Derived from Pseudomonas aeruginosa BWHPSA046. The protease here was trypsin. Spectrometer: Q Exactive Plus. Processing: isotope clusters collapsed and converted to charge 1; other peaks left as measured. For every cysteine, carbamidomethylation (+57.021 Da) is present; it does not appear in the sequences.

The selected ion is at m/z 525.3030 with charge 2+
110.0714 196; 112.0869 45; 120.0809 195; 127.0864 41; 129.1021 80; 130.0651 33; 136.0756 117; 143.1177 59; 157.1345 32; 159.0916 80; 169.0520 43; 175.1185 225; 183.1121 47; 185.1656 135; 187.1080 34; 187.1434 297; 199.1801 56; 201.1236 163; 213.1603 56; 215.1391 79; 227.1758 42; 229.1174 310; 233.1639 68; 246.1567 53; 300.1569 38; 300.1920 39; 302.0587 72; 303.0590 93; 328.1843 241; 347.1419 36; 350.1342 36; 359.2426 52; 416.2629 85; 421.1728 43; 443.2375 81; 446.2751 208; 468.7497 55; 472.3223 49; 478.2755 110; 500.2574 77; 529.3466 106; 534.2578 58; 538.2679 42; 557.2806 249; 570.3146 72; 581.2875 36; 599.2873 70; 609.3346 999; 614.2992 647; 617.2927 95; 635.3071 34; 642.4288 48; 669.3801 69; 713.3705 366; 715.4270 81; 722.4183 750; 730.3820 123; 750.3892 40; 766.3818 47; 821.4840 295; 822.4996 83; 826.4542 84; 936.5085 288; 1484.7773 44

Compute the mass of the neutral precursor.
The expression (m/z − 1.00728) × 2 evaluates to 1048.591 Da.

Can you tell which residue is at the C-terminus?
R, arginine.

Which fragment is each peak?
175.12 -> y1; 246.16 -> y2; 359.24 -> y3; 446.28 -> y4; 609.33 -> y5; 722.42 -> y6; 821.48 -> y7; 936.51 -> y8; 229.12 -> b2; 328.18 -> b3; 201.12 -> a2; 300.19 -> a3; 185.17 -> internal VI-28; 213.16 -> internal VI; 112.09 -> immonium R-17; 136.08 -> immonium Y

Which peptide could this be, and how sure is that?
{"LDVIYSLAR": "almost certain"}

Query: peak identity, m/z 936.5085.
The ion observed at m/z 936.5085 is y8. It represents the last 8 residues (DVIYSLAR), charge 1+.

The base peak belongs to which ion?
m/z 609.3346 is due to y5, that is, the last 5 residues (YSLAR), charge 1+.